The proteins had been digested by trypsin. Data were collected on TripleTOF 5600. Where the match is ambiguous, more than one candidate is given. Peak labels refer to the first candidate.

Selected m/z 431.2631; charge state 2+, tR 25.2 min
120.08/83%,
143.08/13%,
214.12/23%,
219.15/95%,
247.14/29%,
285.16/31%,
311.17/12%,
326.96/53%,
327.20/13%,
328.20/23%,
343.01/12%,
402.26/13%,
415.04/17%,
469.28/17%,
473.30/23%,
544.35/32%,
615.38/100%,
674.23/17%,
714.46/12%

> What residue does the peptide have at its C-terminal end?
The residue is lysine (K).

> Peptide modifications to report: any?
No, there is none to report.

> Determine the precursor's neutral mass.
860.512 Da; that is (m/z − 1.00728) times 2.

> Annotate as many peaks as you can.
| m/z | ion |
|---|---|
| 120.08 | imm(F) |
| 143.08 | internal AA |
| 219.15 | a2 |
| 247.14 | b2 |
| 327.20 | internal AAAL |
| 402.26 | y4 |
| 473.30 | y5 |
| 544.35 | y6 |
| 615.38 | y7 |
| 714.46 | y8 |

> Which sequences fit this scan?
FVAAAAALK (confidence 99%)

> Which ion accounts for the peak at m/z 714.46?
The ion observed at m/z 714.46 is y8. It represents the last 8 residues (VAAAAALK), charge 1+.

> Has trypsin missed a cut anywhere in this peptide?
None.